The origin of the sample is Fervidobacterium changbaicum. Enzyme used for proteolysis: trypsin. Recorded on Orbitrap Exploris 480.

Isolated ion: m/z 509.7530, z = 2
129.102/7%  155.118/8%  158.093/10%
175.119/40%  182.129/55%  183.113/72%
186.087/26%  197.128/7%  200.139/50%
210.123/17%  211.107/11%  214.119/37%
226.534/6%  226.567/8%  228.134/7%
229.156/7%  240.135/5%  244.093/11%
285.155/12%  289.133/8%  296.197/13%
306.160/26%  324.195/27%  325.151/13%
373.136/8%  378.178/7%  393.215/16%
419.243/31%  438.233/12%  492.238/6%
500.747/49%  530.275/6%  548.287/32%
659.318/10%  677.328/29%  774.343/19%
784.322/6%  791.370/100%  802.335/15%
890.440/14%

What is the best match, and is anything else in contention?
QVNEELMR - confident

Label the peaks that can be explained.
175.119: y(1), 306.160: y(2), 419.243: y(3), 548.287: y(4), 677.328: y(5), 791.370: y(6), 890.440: y(7), 228.134: b(2), 158.093: y(1)-NH3, 289.133: y(2)-NH3, 530.275: y(4)-H2O, 659.318: y(5)-H2O, 774.343: y(6)-NH3, 210.123: b(2)-H2O, 211.107: b(2)-NH3, 325.151: b(3)-NH3, 200.139: a(2), 500.747: p-H2O(2+), 214.119: VN internal, 244.093: NE internal, 373.136: NEE internal

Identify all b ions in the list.
b2.

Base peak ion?
The peak at m/z 791.370 comes from y(6), that is, the last 6 residues (NEELMR), charge 1+.

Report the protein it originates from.
Ornithine carbamoyltransferase (argF, A0ABX5QQI8), residues 253 to 260.